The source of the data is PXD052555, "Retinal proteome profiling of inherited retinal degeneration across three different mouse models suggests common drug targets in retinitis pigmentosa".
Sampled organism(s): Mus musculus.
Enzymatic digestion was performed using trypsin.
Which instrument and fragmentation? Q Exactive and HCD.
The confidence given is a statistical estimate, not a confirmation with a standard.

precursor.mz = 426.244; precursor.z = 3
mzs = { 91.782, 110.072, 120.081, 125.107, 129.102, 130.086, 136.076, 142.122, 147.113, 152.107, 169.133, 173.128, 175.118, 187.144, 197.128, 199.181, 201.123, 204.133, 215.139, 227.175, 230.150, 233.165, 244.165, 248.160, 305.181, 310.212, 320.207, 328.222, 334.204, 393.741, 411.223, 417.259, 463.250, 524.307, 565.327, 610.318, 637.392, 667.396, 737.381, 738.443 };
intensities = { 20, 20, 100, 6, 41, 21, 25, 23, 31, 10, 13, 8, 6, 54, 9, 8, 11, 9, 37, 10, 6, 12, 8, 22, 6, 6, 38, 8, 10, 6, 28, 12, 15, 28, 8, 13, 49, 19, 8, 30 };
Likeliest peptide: FIRIHFGTTGK
Confidence: confident, 99%
Could also be: none
PTMs: none; Backbone bonds with an ion: 7 of 10; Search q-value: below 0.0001; Neutral mass: 1275.710 Da; Order not shown by the fragments: I2-R3, I4-H5, G7-T8
What each peak is:
H immonium	110.072
F immonium	120.081
y1-H2O	129.102
y1-NH3	130.086
y1	147.113
y2	204.133
a2	233.165
y3	305.181
b5²⁺	334.204
b3	417.259
y5	463.250
y10²⁺	565.327
y6	610.318
b5	667.396